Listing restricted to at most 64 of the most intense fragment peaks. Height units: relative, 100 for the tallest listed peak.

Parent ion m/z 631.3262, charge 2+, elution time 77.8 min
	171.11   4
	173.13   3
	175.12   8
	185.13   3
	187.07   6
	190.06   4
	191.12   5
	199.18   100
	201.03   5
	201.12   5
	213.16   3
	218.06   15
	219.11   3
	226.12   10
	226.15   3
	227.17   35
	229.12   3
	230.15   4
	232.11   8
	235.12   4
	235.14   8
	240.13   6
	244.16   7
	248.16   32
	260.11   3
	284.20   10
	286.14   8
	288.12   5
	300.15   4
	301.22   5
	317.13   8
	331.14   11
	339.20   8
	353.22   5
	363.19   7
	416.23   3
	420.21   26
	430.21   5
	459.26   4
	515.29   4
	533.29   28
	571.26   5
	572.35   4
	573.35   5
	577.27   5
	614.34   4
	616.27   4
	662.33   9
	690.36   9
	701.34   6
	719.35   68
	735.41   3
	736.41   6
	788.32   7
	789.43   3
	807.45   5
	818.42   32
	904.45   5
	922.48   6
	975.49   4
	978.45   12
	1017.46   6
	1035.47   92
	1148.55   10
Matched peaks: y2+ = 248.16, y3+ = 363.19, y4+ = 420.21, y5+ = 533.29, y6+ = 662.33, y7+ = 719.35, y8+ = 818.42, y9+ = 978.45, y10+ = 1035.47, y11+ = 1148.55, b2+ = 227.17, b3+ = 284.20, y2-H2O+ = 230.15, y7-H2O+ = 701.34, y10-H2O+ = 1017.46, a2+ = 199.18, internal-LG = 171.11, internal-GE = 187.07, internal-GC(cam)-CO = 190.06, internal-GC(cam) = 218.06, internal-C(cam)V-CO = 232.11, internal-C(cam)V = 260.11, internal-VGE = 286.14, internal-GEL = 300.15, internal-GC(cam)V = 317.13, internal-LGC(cam) = 331.14, internal-LGC(cam)V = 430.21
Hits:
1) LLGC(cam)VGELGDTK (prob. 99%)
Mass error: -0.4 ppm
Bonds covered: 10 of 11
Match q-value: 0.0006
Neutral mass: 1260.638 Da

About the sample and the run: The digestion used trypsin. Data were collected with HCD fragmentation on Q Exactive.